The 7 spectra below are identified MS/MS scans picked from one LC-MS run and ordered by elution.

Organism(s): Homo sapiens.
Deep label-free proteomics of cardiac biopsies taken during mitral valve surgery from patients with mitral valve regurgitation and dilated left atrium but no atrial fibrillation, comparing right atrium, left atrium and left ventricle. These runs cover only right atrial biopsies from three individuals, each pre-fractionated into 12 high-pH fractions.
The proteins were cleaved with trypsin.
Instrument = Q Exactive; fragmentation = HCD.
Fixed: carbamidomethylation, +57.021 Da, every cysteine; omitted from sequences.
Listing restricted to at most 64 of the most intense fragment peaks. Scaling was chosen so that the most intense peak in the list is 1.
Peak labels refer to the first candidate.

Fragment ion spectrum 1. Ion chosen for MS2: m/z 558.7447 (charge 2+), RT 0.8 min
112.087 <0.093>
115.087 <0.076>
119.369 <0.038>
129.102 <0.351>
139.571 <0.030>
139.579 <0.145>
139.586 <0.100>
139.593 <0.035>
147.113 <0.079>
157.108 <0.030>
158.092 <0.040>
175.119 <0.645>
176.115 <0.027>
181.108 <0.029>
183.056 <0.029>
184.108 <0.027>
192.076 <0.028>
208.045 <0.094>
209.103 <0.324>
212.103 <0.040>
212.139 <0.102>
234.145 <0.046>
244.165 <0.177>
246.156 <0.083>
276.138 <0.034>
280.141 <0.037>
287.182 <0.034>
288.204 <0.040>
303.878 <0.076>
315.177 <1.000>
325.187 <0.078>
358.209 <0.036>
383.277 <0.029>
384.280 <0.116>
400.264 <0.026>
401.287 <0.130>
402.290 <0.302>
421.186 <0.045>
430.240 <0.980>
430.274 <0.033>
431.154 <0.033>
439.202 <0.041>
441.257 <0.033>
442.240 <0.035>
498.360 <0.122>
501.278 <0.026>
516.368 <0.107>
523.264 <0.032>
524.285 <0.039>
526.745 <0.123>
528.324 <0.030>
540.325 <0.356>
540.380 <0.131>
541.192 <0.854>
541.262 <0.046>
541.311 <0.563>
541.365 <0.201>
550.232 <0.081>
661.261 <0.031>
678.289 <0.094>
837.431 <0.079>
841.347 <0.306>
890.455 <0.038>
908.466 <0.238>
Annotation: y1 (147.113), y3 (421.186), y4 (550.232), y5 (678.289), y6 (841.347), b2 (276.138), b3 (439.202), y1-H2O (129.102), y5-NH3 (661.261), b2-CH4SO (212.139), p-CH4SO++ (526.745)
Sequence: M(+15.99)KYQECNK, probability 90%
Modified residues: oxidation on M1 | Intensity explained: 14%

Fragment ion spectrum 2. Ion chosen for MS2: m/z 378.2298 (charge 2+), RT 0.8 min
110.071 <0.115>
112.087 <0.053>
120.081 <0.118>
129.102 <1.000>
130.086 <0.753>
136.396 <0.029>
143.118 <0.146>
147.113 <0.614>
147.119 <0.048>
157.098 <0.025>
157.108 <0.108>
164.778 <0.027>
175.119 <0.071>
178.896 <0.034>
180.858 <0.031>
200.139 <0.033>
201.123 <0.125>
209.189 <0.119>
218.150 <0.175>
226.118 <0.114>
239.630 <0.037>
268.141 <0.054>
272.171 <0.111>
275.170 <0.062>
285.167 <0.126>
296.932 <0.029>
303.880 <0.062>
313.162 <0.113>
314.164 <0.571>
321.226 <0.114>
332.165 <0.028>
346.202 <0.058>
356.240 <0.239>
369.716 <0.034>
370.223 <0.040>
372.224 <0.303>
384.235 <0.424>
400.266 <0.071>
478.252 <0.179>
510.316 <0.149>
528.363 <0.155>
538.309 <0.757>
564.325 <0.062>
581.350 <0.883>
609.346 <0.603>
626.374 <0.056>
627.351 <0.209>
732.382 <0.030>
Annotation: y1 (147.113), y2 (218.150), y3 (275.170), y4 (372.224), b2 (285.167), b3 (384.235), b5 (538.309), b6 (609.346), y1-H2O (129.102), y1-NH3 (130.086), y2-H2O (200.139), y2-NH3 (201.123), b2-NH3 (268.141), a3 (356.240), a5 (510.316), a6 (581.350), p-NH3++ (369.716), int. PGA (226.118), R-NH3 immonium (112.087)
Sequence: RQVPGAK, probability 99%
Modified residues: none | Intensity explained: 70%

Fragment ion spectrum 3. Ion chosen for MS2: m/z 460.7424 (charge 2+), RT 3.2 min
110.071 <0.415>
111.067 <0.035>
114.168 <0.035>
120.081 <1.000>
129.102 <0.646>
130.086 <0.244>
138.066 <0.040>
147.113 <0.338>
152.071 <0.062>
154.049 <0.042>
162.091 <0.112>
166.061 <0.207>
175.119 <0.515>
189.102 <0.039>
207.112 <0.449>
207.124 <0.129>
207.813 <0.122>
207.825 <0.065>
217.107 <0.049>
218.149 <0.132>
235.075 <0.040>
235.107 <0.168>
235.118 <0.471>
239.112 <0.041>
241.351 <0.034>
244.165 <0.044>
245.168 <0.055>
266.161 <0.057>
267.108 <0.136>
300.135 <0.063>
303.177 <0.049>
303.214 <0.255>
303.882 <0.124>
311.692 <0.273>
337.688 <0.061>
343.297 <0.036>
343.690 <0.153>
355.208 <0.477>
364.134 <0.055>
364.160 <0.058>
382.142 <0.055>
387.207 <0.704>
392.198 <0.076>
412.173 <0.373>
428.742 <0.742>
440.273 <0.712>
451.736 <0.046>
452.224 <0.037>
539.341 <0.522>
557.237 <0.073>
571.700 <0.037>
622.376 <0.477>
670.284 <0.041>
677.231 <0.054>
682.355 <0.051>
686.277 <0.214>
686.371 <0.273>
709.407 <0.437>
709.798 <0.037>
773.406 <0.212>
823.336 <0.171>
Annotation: y1 (175.119), y2 (303.214), y3 (440.273), y4 (539.341), y5 (686.371), y5++ (343.690), y6 (773.406), y6++ (387.207), b2 (235.107), b3 (382.142), y5-CH4SO (622.376), y5-CH4SO++ (311.692), y6-CH4SO (709.407), y6-CH4SO++ (355.208), b3-H2O (364.134), a2 (207.112), p-CH4SO++ (428.742), p-H2O++ (451.736), p-NH3++ (452.224), int. SM(+15.99) (235.075), int. HK (266.161), H immonium (110.071), F immonium (120.081)
Sequence: FSM(+15.99)VHKR, probability 99%
Modified residues: oxidation on M3 | Intensity explained: 64%

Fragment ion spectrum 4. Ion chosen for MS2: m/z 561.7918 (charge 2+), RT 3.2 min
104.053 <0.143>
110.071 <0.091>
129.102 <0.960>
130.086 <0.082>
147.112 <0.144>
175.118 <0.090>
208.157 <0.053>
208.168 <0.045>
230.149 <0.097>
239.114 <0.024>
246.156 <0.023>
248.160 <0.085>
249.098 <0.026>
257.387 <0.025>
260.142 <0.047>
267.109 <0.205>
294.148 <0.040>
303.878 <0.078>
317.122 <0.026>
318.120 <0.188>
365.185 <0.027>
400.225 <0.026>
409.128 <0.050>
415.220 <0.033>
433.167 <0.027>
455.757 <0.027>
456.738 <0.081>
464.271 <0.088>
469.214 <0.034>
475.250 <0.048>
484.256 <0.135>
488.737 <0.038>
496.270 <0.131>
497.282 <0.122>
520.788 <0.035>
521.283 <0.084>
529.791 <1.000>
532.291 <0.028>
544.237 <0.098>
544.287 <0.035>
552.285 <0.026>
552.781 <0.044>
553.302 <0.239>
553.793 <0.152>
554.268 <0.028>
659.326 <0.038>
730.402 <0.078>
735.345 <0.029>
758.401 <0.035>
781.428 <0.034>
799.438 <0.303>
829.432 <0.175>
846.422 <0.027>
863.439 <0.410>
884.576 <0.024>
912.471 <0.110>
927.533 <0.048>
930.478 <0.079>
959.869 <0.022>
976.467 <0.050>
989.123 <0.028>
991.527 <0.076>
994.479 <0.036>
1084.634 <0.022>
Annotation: y1 (147.112), y2 (294.148), y3 (365.185), y8 (863.439), y9 (991.527), y9++ (496.270), b2 (260.142), b6 (659.326), b7 (758.401), b8 (829.432), b8++ (415.220), b9 (976.467), b9++ (488.737), y1-H2O (129.102), y1-NH3 (130.086), y2-CH4SO (230.149), y8-CH4SO (799.438), y9-CH4SO (927.533), y9-CH4SO++ (464.271), b9-CH4SO (912.471), a7 (730.402), p-CH4SO++ (529.791), p-H2O++ (552.781), M immonium (104.053)
Sequence: MKGGREVAM(+15.99)K, probability 99%
Modified residues: oxidation on M9 | Intensity explained: 62%

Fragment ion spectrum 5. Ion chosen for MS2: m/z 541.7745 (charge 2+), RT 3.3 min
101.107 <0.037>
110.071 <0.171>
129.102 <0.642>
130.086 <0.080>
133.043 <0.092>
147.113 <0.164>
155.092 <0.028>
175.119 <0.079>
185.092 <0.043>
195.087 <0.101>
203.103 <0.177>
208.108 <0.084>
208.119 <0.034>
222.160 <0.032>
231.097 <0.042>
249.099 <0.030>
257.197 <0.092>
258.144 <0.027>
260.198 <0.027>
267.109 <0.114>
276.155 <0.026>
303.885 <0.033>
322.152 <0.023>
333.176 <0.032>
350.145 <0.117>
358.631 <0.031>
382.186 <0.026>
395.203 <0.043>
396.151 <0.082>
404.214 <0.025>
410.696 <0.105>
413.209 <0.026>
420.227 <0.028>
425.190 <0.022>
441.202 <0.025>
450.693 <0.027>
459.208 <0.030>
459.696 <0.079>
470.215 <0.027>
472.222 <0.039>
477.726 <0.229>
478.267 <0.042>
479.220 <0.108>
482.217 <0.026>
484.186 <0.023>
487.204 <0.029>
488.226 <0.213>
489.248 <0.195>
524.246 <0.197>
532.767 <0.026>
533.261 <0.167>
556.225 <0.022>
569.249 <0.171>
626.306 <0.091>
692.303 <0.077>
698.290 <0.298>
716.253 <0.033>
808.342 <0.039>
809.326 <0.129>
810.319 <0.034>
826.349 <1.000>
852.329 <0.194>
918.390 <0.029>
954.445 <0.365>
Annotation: y1 (175.119), y3 (482.217), y4 (569.249), y5 (698.290), y6 (826.349), y7 (954.445), y7++ (477.726), b2 (257.197), y6-H2O (808.342), y6-NH3 (809.326), a1 (101.107), p-H2O++ (532.767), p-NH3++ (533.261), C(cam) immonium (133.043)
Sequence: KKQESFCR, probability 99%
Modified residues: only the fixed ones | Intensity explained: 41%

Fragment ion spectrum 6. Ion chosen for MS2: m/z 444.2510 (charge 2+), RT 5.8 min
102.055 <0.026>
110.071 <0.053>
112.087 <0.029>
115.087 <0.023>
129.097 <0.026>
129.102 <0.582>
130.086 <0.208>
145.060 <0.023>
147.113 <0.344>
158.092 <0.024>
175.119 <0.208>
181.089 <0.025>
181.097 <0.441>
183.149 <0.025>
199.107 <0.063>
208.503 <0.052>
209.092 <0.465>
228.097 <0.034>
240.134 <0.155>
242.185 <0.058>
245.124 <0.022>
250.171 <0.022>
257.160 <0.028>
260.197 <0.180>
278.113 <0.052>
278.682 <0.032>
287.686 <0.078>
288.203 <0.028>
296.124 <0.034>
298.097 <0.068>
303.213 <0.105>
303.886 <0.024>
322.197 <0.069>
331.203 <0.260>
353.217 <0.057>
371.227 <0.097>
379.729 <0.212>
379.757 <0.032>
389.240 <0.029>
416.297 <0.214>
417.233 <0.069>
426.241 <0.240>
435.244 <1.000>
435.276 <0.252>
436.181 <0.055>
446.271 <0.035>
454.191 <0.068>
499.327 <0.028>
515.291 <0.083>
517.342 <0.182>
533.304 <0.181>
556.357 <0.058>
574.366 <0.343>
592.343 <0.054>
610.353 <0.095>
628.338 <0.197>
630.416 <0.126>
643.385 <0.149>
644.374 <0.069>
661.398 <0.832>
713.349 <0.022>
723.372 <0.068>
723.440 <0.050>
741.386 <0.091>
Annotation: y1 (147.113), y2 (303.213), y3 (416.297), y4 (517.342), y5 (574.366), y5++ (287.686), y6 (661.398), y6++ (331.203), y7++ (379.729), b7 (741.386), y1-H2O (129.102), y1-NH3 (130.086), y4-H2O++ (250.171), y5-H2O (556.357), y5-H2O++ (278.682), y6-H2O (643.385), y6-NH3 (644.374), y6-H2O++ (322.197), b2-H2O (209.092), b3-H2O (296.124), b5-H2O (454.191), b7-H2O (723.372), a1 (102.055), a2 (199.107), p-H2O++ (435.244), int. SG (145.060), R-NH3 immonium (112.087)
Sequence: EPSGTLRK, probability 99%
Modified residues: none | Intensity explained: 64%

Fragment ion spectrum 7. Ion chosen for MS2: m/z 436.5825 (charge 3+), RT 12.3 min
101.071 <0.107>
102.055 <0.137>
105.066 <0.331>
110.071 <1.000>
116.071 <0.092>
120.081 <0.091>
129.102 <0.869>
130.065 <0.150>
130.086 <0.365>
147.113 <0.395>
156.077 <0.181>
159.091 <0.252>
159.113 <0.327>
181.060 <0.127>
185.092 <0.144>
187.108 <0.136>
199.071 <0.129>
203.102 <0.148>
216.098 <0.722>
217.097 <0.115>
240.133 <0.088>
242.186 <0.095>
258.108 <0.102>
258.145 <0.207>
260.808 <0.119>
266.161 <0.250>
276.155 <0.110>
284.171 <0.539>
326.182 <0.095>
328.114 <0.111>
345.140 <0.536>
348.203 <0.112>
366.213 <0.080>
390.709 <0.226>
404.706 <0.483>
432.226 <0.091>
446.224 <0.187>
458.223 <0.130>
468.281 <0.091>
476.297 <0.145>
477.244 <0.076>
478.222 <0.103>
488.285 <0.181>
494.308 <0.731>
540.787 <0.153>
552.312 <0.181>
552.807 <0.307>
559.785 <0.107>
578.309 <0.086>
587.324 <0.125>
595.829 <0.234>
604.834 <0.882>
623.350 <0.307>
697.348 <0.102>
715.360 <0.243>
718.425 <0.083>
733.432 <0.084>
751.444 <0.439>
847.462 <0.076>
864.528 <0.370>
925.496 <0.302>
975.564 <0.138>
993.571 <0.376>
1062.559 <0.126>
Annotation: y1 (147.113), y2 (284.171), y4 (494.308), y5 (623.350), y6 (751.444), y7 (864.528), y8 (993.571), y10++ (604.834), b2 (187.108), y1-H2O (129.102), y1-NH3 (130.086), y2-H2O (266.161), y4-H2O (476.297), y6-H2O (733.432), y8-H2O (975.564), y8-H2O++ (488.285), y9-H2O++ (552.312), y9-NH3++ (552.807), y10-H2O++ (595.829), a2 (159.113), int. SQ (216.098), int. KE-H2O (240.133), int. LK (242.186), int. QE (258.108), int. KE (258.145), int. SQE (345.140), int. PLH (348.203), int. SQEL (458.223), int. LKEP (468.281), int. EPLH (477.244), Q immonium (101.071), E immonium (102.055), H immonium (110.071)
Sequence: VSQELKEPLHK, probability 99%
Modified residues: none | Intensity explained: 69%